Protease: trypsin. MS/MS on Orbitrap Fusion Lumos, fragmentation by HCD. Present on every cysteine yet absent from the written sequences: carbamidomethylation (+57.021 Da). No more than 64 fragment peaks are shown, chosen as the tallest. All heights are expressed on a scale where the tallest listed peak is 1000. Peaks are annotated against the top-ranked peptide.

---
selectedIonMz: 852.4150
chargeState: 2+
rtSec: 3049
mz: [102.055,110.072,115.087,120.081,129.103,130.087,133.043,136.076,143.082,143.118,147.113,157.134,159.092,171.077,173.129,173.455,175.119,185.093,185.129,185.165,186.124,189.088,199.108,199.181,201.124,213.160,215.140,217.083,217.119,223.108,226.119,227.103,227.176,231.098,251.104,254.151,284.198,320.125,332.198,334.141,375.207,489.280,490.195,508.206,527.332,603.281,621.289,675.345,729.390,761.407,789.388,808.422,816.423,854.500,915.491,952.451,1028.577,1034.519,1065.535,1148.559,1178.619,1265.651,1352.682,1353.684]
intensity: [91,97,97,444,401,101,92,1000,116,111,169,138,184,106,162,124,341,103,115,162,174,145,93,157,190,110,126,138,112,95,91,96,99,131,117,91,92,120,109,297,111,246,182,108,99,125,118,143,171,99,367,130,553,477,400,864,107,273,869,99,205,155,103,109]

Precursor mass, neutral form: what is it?
1702.815 Da, which is the difference m/z − 1.00728 multiplied by 2.

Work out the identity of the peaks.
136.076 -> imm(Y), 171.077 -> b2-H2O, 175.119 -> y1, 189.088 -> b2, 334.141 -> b3-H2O, 489.280 -> y4, 508.206 -> b5-H2O, 621.289 -> b6-H2O, 675.345 -> y6, 789.388 -> y7, 952.451 -> y8, 1065.535 -> y9, 1178.619 -> y10, 1265.651 -> y11, 1352.682 -> y12, 1353.684 -> y12 iso1

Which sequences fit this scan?
  STYSSIIYNADNSIR - 99%

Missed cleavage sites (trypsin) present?
It has none.

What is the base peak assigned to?
The signal at m/z 136.076 is annotated imm(Y): the immonium ion of tyrosine.

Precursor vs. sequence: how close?
Since the calculated m/z is 852.4154, the error works out to -0.5 ppm.